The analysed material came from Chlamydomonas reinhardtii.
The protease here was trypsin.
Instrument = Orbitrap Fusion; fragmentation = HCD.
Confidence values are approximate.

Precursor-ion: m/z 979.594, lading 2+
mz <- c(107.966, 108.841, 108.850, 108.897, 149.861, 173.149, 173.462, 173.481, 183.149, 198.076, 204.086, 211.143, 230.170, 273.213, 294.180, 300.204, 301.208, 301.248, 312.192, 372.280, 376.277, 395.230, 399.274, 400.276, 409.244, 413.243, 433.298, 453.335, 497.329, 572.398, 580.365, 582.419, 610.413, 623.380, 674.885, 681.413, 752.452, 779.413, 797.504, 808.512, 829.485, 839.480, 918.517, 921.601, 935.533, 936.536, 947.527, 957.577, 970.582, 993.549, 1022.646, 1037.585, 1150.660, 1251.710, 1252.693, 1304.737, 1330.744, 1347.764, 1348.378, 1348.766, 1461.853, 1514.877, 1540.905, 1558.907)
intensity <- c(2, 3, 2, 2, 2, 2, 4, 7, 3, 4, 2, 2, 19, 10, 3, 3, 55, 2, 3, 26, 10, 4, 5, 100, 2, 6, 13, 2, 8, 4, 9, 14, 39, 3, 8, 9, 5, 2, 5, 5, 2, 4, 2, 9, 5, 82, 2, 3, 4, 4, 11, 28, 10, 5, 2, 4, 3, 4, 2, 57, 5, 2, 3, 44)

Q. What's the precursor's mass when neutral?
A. The expression (m/z − 1.00728) × 2 evaluates to 1957.173 Da.

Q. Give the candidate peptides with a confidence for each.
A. [TMT6plex]-AVPLPTLTPSATFGK[TMT6plex]
Certainty: 99%
Not ruled out: none in contention

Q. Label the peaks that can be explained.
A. internal-PL-CO at 183.149, internal-PL at 211.143, cleaved tag at 230.170, a1 at 273.213, internal-LPT-H2O at 294.180, b1 at 301.208, internal-LPT at 312.192, a2 at 372.280, y1 at 376.277, b2 at 400.276, internal-PLPT at 409.244, internal-PTLT at 413.243, y2 at 433.298, b3 at 497.329, y3 at 580.365, a4 at 582.419, b4 at 610.413, internal-PLPTLT at 623.380, y11(2+) at 674.885, y4 at 681.413, y5 at 752.452, b6 at 808.512, y14(2+) at 829.485, y6 at 839.480, y7-H2O at 918.517, b7 at 921.601, y7 at 936.536, prec-H2O(2+) at 970.582, b8 at 1022.646, y8 at 1037.585, y9 at 1150.660, y10 at 1251.710, y11 at 1348.766, y12 at 1461.853, y13-H2O at 1540.905, y13 at 1558.907

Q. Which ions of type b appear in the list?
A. b1, b2, b3, b4, b6, b7 and b8.

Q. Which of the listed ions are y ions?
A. y1, y2, y3, y4, y5, y6, y7, y8, y9, y10, y11, y12, y13 and y14.

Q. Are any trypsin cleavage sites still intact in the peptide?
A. No missed cleavages.